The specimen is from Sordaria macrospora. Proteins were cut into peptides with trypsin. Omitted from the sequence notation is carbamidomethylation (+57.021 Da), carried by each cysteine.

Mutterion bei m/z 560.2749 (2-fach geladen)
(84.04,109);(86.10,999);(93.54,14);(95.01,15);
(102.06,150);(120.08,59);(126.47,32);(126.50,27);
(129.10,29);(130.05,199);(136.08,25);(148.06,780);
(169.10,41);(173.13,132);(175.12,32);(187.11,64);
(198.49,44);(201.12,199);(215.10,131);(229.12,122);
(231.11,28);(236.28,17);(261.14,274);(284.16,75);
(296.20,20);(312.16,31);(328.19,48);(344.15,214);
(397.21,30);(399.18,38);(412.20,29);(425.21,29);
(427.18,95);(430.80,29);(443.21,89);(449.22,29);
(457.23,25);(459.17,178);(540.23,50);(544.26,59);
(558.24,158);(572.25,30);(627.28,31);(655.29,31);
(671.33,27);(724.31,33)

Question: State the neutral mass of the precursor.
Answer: By the relation M = (m/z − 1.00728) × 2, M is 1118.535 Da.

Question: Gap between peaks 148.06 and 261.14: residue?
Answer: Gap of 113.08 observed, consistent with residue mass 113.08 for leucine or isoleucine (L/I).

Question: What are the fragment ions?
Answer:
y1 +E: 148.06
y2 +L: 261.14
y4 +TS: 449.22
b2 +VD: 215.10
b3 +L: 328.19
b4 +D: 443.21
b5 +D: 558.24
b6 +L: 671.33
y1-H2O: 130.05
b5-H2O: 540.23
a2: 187.11
internal SL-CO: 173.13
internal SL: 201.12
internal DL: 229.12
internal DLD: 344.15
internal LDDL: 457.23
internal DLDD: 459.17
imm. E-H2O: 84.04
imm. L/I: 86.10
imm. E: 102.06

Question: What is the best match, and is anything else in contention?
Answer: VDLDDLTSLE (99%)

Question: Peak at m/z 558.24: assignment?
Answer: Peak m/z 558.24 -> b5: the first 5 residues (VDLDD), charge 1+.

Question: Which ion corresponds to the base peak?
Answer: It is imm. L/I at m/z 86.10: the immonium ion of leucine or isoleucine.